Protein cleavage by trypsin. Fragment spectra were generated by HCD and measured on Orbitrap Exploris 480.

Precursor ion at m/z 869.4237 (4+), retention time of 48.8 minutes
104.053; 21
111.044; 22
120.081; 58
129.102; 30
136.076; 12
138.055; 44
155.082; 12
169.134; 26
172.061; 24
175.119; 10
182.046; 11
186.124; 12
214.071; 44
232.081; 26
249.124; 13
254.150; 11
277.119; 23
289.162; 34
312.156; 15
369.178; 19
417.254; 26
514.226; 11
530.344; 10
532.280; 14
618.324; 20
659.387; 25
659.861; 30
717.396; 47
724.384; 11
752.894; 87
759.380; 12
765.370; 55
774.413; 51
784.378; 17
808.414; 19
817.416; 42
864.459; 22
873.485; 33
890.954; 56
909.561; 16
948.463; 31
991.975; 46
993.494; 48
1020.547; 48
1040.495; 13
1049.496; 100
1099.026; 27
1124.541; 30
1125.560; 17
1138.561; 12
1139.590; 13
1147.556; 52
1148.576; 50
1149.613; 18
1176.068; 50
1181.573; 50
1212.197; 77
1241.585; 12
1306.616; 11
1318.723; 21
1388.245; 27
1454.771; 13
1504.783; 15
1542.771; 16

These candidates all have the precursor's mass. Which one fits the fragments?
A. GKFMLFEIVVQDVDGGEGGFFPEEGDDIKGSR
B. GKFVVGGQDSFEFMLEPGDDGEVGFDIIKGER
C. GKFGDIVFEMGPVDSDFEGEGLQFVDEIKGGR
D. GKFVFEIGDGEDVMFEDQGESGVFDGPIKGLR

Answer: C

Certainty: confident, 99%
Fragment annotation:
mz,ion
175.119,y1
289.162,y3
417.254,y4
530.344,y5
659.387,y6
774.413,y7
873.485,y8
1020.547,y9
1318.723,y12
659.861,y12++
724.384,y13++
1504.783,y14
752.894,y14++
817.416,y15++
890.954,y16++
948.463,y17++
991.975,y18++
1049.496,y19++
1099.026,y20++
1147.556,y21++
765.370,y21+++
1176.068,y22++
784.378,y22+++
1241.585,y23++
186.124,b2
618.324,b6
717.396,b7
864.459,b8
993.494,b9
1124.541,b10
1181.573,b11
808.414,y15-H2O++
1040.495,y19-H2O++
1138.561,y21-H2O++
155.082,internal GP
249.124,internal FE-CO
254.150,internal GPV
277.119,internal FE
312.156,internal PVD
369.178,internal GPVD
104.053,immonium M
120.081,immonium F